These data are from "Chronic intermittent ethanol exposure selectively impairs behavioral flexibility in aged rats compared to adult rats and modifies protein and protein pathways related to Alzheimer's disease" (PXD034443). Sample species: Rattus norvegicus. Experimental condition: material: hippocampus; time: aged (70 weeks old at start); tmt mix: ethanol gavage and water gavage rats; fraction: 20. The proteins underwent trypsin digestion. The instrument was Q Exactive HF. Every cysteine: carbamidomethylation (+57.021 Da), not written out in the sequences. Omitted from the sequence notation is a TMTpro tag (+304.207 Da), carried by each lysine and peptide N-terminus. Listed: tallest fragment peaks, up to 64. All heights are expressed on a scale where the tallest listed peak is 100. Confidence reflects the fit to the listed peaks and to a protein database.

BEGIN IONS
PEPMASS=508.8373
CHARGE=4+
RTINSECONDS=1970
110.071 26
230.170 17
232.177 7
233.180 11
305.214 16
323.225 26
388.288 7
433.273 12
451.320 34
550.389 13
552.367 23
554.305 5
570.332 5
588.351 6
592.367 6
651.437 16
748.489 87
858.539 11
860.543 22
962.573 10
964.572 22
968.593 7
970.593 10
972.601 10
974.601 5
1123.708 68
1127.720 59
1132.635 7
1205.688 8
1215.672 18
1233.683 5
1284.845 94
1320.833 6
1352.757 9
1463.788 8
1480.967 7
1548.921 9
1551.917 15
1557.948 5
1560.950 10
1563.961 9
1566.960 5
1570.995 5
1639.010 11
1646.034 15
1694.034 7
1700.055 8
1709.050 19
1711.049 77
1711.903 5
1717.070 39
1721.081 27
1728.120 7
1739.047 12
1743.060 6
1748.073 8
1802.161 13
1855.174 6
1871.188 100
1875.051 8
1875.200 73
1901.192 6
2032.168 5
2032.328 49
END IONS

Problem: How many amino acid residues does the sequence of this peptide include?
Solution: 7 residues long.

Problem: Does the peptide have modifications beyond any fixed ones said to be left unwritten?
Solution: Nope.

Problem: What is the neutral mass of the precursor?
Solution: From (m/z − 1.00728) × 4 we get 2031.320 Da.

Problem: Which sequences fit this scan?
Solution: KKDPVTK
Match confidence: confident, 99%

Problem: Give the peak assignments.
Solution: y1 +K (451.32), y2 +T (552.37), y3 +V (651.44), y4 +P (748.49), b3 +KKD (1284.85), b5 +PV (1480.97), parent (2032.33), tag ion (305.21)

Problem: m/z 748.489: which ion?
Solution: Ion: y4. m/z: 748.489. Corresponds to the last 4 residues (PVTK), charge 1+.